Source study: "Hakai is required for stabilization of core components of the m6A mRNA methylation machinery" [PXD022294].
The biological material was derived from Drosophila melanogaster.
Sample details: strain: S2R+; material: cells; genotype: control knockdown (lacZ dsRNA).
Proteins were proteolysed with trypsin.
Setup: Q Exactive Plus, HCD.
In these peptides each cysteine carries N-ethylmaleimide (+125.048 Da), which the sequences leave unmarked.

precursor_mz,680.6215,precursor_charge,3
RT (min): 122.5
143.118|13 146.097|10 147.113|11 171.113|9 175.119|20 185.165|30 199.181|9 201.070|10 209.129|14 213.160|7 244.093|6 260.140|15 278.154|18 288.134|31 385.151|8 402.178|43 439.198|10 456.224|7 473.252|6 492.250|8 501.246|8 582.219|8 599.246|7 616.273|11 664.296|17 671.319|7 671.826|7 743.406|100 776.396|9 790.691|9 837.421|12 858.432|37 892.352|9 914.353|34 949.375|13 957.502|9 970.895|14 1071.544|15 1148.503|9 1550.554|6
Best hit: VIERYDCSGCGDVDMK [99%]
Calculated mass: 2038.8434 Da
Protein match: Tripeptidyl-peptidase 2 (TppII, Q9V6K1)
Residues: 152-167
Marked peaks: 914.353 [y14++], 185.165 [a2], 278.154 [y2], 664.296 [y6], 970.895 [y15++], 949.375 [y8], 147.113 [y1], 892.352 [y7], 1148.503 [b9], 776.396 [b6], 492.250 [y4], 213.160 [b2]